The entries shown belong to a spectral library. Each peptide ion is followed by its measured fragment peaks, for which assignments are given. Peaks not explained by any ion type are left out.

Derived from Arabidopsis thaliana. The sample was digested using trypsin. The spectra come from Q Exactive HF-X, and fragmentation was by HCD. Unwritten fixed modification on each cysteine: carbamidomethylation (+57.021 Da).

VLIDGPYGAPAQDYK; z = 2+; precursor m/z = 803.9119
101.071[184] (Q immonium)
129.102[642] (y1-H2O)
130.086[147] (y1-NH3)
136.076[773] (Y immonium)
147.113[305] (y1)
185.165[845] (a2)
213.160[923] (b2)
226.119[87] (int GAP)
297.155[196] (int PAQ)
310.176[191] (y2)
412.182[318] (int PAQD)
721.352[1000] (y6)
792.383[141] (y7)
849.410[345] (y8)
1012.473[87] (y9)
1109.528[168] (y10)
1166.549[175] (y11)
1281.573[117] (y12)
Conf.: 99%